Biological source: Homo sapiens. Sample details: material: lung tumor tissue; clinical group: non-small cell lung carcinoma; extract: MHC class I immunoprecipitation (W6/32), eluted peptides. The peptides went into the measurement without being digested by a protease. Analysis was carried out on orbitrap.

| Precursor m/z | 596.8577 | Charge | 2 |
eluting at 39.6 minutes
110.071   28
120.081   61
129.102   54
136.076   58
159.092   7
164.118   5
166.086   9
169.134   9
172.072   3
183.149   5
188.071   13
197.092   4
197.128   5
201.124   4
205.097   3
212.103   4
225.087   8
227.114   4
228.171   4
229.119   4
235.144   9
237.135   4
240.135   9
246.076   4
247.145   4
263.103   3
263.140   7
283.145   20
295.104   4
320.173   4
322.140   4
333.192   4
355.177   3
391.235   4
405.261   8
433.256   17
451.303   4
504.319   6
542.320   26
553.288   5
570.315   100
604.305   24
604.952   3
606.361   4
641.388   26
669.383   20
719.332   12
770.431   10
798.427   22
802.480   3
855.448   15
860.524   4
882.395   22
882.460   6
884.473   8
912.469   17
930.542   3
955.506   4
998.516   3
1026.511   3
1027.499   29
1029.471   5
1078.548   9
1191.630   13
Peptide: not identified
Precursor neutral mass: 1191.701 Da
Several fragments fit a peptide of similar m/z: RYLHVEGGNF (2+), giving y1 166.086, b2 320.173, b3 433.256, b4 570.315, b5 669.383, b6 798.427, b7 855.448, b8 912.469, b9 1026.511